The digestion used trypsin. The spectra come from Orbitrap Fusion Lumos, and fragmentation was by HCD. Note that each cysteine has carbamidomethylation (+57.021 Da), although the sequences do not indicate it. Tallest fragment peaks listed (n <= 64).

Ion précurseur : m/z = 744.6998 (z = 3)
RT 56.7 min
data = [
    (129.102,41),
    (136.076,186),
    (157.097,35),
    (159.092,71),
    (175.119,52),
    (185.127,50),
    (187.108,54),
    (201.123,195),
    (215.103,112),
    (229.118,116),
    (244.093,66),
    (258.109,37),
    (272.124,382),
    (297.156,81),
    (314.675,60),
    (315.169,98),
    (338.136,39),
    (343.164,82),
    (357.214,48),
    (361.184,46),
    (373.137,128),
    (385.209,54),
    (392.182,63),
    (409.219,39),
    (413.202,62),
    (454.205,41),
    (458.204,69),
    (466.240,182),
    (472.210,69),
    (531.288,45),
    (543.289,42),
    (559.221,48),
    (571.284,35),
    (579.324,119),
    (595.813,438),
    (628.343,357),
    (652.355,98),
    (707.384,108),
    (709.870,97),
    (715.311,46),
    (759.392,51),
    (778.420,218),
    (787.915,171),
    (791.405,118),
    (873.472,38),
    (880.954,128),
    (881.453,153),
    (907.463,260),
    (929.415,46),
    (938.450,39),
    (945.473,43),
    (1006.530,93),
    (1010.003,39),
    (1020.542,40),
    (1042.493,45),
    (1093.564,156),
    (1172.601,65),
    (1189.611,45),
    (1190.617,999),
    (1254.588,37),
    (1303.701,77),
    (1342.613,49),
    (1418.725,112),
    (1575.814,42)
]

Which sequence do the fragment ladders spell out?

The precursor m/z of 744.6998 at charge 3+ translates to a neutral mass of 2231.078 Da.

y ions read from the C-terminal end; the starting point is water plus a proton (19.018):
y1 185.127: +166.109 = R(+10.01)
y3 409.219: +224.092 = possibly H + S (order not shown)
y4 466.240: +57.021 = G
y5 579.324: +113.084 = L/I
y6 707.384: +128.060 = Q
y7 778.420: +71.036 = A
y8 907.463: +129.043 = E
y9 1006.530: +99.067 = V
y10 1093.564: +87.034 = S
y11 1190.617: +97.053 = P
y12 1303.701: +113.084 = L/I
y13 1418.725: +115.024 = D
Gap between the last y ion and the whole peptide (MH+): 813.36 = an unassigned stretch

Reading from the N-terminal end, the b series starts at a proton (1.007):
b2 215.103: +214.096 = possibly D + V (order not shown)
b3 272.124: +57.021 = G
b4 343.164: +71.040 = A
b? 715.311: +372.147 = possibly W + W
b? 1042.493: +327.182 = an unassigned stretch

Between the cleavages of b 715.311 and y 1418.725, by the precursor mass: 99.06 = V

Sequence with mass gaps: [214.096]GA[372.147]VDLPSVEAQLG[224.092]R(+10.01). I and L are not distinguished.

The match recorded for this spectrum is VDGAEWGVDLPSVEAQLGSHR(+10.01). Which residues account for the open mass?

VD weighs 214.095, for the gap of 214.096.
EWG weighs 372.143, for the gap of 372.147.
SH weighs 224.091, for the gap of 224.092.
Total: 2231.085 Da calculated, 2231.078 Da from the precursor.

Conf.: almost certain
Peak annotations: 185.127 (y1), 409.219 (y3), 466.240 (y4), 579.324 (y5), 707.384 (y6), 778.420 (y7), 907.463 (y8), 1006.530 (y9), 1093.564 (y10), 1190.617 (y11), 595.813 (y11(2+)), 1303.701 (y12), 652.355 (y12(2+)), 1418.725 (y13), 709.870 (y13(2+)), 787.915 (y15(2+)), 880.954 (y16(2+)), 945.473 (y17(2+)), 215.103 (b2), 272.124 (b3), 343.164 (b4), 715.311 (b7), 1042.493 (b10), 1172.601 (y11-H2O), 187.108 (a2), 315.169 (a4), 129.102 (int. GV-CO), 157.097 (int. GV), 201.123 (int. DL-CO), 229.118 (int. DL), 244.093 (int. DGA), 258.109 (int. GAE), 373.137 (int. DGAE), 385.209 (int. GVDL), 413.202 (int. DLPS), 458.204 (int. WGVD), 159.092 (imm W), 881.453 (y16(2+) 13C)